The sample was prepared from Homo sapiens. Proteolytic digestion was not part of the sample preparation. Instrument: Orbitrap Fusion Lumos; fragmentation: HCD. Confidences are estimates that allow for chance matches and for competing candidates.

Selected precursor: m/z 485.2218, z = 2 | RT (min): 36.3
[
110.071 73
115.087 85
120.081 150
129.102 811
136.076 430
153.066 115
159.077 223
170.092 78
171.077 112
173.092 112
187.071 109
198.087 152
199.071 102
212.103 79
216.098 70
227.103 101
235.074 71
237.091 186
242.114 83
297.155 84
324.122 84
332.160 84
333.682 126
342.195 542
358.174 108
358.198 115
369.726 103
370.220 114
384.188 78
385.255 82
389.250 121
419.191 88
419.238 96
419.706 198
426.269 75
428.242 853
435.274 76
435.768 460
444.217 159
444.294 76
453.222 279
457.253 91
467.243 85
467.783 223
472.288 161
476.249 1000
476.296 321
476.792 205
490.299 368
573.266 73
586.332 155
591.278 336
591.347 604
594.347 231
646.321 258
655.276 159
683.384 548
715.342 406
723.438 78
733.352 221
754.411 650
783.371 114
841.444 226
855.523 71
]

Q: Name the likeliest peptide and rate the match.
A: DAKPSFSM(+15.99)A
ID confidence: 99%
Other candidates: none

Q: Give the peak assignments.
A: 120.081 -> imm(F) | 159.077 -> a2 | 173.092 -> y2-CH4SO | 187.071 -> b2 | 237.091 -> y2 | 297.155 -> b3-H2O | 324.122 -> y3 | 358.174 -> b7-H2O²⁺ | 419.191 -> y8-NH3²⁺ | 453.222 -> precursor-CH4SO²⁺ | 591.278 -> y6-CH4SO | 646.321 -> b6 | 655.276 -> y6 | 715.342 -> b7-H2O | 733.352 -> b7 | 783.371 -> y7

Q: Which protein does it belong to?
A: General transcription factor IIH subunit 2-like protein (GTF2H2C, Q6P1K8), residues 266 to 274; number of other genes with the same peptide: 1.

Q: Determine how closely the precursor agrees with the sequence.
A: Error in ppm: +1.8 (calculated m/z 485.2209).